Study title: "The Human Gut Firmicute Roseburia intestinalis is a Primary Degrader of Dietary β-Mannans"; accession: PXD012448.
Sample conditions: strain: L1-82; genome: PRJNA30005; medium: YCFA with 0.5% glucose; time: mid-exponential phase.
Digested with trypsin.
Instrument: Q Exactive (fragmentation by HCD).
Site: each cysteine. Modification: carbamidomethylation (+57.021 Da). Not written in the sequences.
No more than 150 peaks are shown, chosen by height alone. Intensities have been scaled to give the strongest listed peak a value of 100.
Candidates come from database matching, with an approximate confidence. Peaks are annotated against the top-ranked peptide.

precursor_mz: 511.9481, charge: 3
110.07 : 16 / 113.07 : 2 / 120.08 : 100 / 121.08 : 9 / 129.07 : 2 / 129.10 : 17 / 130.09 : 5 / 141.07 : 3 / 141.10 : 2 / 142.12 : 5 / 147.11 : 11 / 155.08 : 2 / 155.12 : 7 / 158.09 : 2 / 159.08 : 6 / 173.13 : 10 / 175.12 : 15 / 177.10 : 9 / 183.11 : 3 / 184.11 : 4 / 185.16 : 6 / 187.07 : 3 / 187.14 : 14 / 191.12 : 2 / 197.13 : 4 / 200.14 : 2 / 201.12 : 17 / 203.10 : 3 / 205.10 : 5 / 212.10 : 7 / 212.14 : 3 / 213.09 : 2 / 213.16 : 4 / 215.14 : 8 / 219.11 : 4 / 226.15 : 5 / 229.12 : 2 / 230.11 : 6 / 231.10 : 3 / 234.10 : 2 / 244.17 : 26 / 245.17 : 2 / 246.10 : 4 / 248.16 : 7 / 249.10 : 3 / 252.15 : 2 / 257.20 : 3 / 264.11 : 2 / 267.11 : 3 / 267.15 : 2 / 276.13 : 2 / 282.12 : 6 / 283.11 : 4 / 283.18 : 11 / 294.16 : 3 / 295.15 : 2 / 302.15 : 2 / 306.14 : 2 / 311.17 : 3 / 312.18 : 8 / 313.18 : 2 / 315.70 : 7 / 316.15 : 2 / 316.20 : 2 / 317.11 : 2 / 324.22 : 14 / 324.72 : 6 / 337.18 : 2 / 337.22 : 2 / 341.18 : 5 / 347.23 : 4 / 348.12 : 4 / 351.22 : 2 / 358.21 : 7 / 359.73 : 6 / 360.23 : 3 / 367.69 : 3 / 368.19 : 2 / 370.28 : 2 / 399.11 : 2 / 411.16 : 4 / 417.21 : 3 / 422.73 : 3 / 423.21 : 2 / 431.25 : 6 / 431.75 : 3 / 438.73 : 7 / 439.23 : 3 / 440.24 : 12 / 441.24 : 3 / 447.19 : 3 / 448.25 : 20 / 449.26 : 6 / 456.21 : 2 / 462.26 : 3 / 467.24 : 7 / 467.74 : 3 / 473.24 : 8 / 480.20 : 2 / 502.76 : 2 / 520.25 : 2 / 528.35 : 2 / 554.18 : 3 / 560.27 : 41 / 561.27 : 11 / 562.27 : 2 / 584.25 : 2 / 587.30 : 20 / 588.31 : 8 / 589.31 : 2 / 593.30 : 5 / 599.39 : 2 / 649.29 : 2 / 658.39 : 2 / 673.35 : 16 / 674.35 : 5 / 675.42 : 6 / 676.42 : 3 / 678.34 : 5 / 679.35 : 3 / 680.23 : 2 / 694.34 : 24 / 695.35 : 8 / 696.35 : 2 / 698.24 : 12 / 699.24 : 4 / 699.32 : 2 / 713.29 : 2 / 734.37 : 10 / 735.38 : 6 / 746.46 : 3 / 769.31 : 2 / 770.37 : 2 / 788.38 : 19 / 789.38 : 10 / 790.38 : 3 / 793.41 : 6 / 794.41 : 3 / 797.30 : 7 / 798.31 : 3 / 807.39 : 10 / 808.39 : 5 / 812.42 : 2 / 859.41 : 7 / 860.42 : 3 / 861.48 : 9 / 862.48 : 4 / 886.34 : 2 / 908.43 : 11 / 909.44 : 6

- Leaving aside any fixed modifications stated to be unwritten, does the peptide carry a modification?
  No reportable modification.

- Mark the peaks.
  imm F 120.08, imm F iso1 121.08, b2(2+) 129.10, y1-17 130.09, y1 147.11, y2-18 226.15, y2 244.17, y2 iso1 245.17, b2 257.20, internal-GFA 276.13, internal-TGF 306.14, internal-DLS 316.15, internal-SDN 317.11, y6(2+) 337.18, y3-17 341.18, y3 358.21, b3 370.28, b8-17(2+) 422.73, b8(2+) 431.25, b8(2+) iso1 431.75, y4-17 456.21, y4 473.24, b5 528.35, y5 560.27, y5 iso1 561.27, y5 iso2 562.27, b6-17 658.39, y6 673.35, y6 iso1 674.35, b6 675.42, b6 iso1 676.42, b7 746.46, y7-18 770.37, y7 788.38, y7 iso1 789.38, y7 iso2 790.38, y8 859.41, y8 iso1 860.42, b8 861.48, b8 iso1 862.48

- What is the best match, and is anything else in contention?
  * KKITGFADLSDNPK 0.99

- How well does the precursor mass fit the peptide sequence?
  Error +1.7 ppm vs. calculated m/z 511.9472.

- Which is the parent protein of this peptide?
  Repeat protein (ROSINTL182_06253, C7G8M7), residues 51 to 64 (not unique: other genes encoding it, 1).

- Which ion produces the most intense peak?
  That's imm F at m/z 120.08, in other words the immonium ion of phenylalanine.